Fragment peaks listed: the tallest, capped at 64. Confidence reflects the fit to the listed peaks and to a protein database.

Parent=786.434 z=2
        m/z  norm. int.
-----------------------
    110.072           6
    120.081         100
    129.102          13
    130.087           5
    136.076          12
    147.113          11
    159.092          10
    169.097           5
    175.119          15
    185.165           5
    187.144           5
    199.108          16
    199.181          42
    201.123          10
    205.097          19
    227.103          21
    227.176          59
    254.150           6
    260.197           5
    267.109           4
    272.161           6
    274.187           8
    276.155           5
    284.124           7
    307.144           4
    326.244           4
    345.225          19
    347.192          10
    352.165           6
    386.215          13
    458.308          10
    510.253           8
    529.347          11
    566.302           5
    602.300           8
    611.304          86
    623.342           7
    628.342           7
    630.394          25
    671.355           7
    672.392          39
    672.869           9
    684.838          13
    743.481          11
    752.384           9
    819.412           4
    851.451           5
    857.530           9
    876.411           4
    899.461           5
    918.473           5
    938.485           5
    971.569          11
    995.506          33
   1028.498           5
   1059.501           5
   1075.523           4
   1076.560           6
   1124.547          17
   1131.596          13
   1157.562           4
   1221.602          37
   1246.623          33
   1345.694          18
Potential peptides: {"ILVDC(cam)NNLTALAVR": "confident, 99%"}
Modified residues: carbamidomethylation on C5 | Molecular formula: C67H118N20O21S | Calculated monoisotopic mass: 1570.8501 Da | Intensity explained: 31% | Bond coverage: 12 of 13 | Stretches of unproven order: none
What each peak is:
- b2, 227.18
- a2, 199.18
- y11, 1246.62
- y6, 630.39
- y3, 345.23
- y12, 1345.69
- y1, 175.12
- y10, 1131.60
- y5, 529.35
- y9, 971.57
- y7, 743.48
- y4, 458.31
- y8, 857.53
- y2, 274.19
- y10++, 566.30
- b3, 326.24
Another precursor seems to contribute: FGFPEGSVELYAEK, 2+, precursor 786.88. Ions: y1 147.11, b2 205.10, y2 276.16, y3 347.19, b3 352.17, y4 510.25, y5 623.34, y6 752.38, y7 851.45, y8 938.49, y9 995.51, y10 1124.55, y11 1221.60

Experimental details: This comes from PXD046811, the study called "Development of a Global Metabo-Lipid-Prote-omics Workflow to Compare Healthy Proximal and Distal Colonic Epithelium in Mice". Species sampled: Mus musculus. Digest: trypsin. Spectra were recorded on Q Exactive HF-X using HCD fragmentation.